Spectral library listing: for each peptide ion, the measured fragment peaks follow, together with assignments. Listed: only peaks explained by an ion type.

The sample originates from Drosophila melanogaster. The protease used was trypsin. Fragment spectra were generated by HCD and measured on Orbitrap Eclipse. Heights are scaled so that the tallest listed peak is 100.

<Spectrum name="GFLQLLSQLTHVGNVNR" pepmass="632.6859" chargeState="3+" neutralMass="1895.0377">
<mz_array>175.119 177.103 205.097 214.155 227.175 242.149 318.181 502.267 505.282 559.292 612.827 613.327 658.360 669.369 725.906 780.932 781.426 795.421 896.469 1009.544</mz_array>
<intensity_array>39 58 54 47 38 100 47 27 52 57 65 68 71 94 81 32 52 42 68 43</intensity_array>
<label>"y1" "a2" "b2" "internal-LQ-CO" "internal-LL" "internal-LQ" "b3" "y4" "y9++" "y5" "y11++" "y11++ isotope" "y6" "y12++" "y13++" "y14-H2O++" "y14-NH3++" "y7" "y8" "y9"</label>
</Spectrum>
Confidence: 99%

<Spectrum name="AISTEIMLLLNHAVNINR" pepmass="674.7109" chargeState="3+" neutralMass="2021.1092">
<mz_array>157.134 171.076 175.119 185.128 189.087 217.137 231.098 243.134 245.131 254.150 272.161 289.163 300.120 318.130 344.181 355.198 358.216 374.175 412.230 431.214 469.251 484.241 487.259 516.289 525.794 582.336 615.357 638.878 686.394 760.940 816.955 823.453 825.460 875.984 910.497 910.991 919.500 937.495 1033.552 1050.579 1146.639 1163.663 1276.747</mz_array>
<intensity_array>100 10 9 30 6 8 7 5 13 5 7 6 20 20 6 5 12 5 7 16 10 5 6 19 10 18 21 24 35 26 6 39 19 12 5 12 56 61 7 58 5 42 24</intensity_array>
<label>"a2" "internal-ST-H2O" "y1" "b2" "internal-ST" "internal-IM-CO" "internal-TE" "internal-EI" "internal-IM" "b3-H2O" "b3" "y2" "internal-STE-H2O" "internal-STE" "internal-TEI" "b4-H2O" "internal-IML" "internal-EIM" "y7++" "internal-ISTE" "y8++" "b5-H2O" "internal-EIML" "y4" "y9++" "y10++" "y5" "y11++" "y6" "y13++" "y14-NH3++" "y7" "y14++" "y15++" "y16-H2O++" "y16-NH3++" "y16++" "y8" "y9-NH3" "y9" "y10-NH3" "y10" "y11"</label>
</Spectrum>
Confidence: 99%

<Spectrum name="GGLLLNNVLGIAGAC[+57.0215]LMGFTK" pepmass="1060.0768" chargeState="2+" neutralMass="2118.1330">
<mz_array>200.138 228.134 299.170 341.218 395.228 441.245 452.249 764.426 856.409 984.464 1055.501 1225.605 1338.692 1437.753</mz_array>
<intensity_array>23 95 20 32 44 25 47 34 29 34 87 100 89 32</intensity_array>
<label>"a3" "b3" "internal-GIAG" "b4" "y3" "internal-LNNV" "y4" "b8-NH3" "y7" "y9" "y10" "y12" "y13" "y14"</label>
</Spectrum>
Confidence: 99%

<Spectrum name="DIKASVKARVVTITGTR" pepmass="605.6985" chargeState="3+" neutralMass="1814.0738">
<mz_array>175.119 201.124 428.251 529.662 537.325 567.357 600.025 601.373 648.368 650.907 694.423 720.936 721.431 729.941 785.476 793.988 841.525 846.504</mz_array>
<intensity_array>3 22 4 32 4 13 6 8 3 9 49 3 6 100 5 47 4 3</intensity_array>
<label>"y1" "a2" "b4" "y15+++" "y10++" "y16+++" "precursor-NH3+++" "y11++" "y6" "y12++" "y13++" "y14-H2O++" "y14-NH3++" "y14++" "y15-NH3++" "y15++" "y16-H2O++" "y8"</label>
</Spectrum>
Confidence: 99%

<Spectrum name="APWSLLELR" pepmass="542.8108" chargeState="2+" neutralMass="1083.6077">
<mz_array>141.102 159.091 169.097 175.119 288.203 355.177 417.246 442.207 507.290 530.330 643.412 730.444 916.523</mz_array>
<intensity_array>37 41 26 22 22 7 10 8 26 19 21 100 75</intensity_array>
<label>"a2" "imm(W)" "b2" "y1" "y2" "b3" "y3" "b4" "y8++" "y4" "y5" "y6" "y7"</label>
</Spectrum>
Confidence: 99%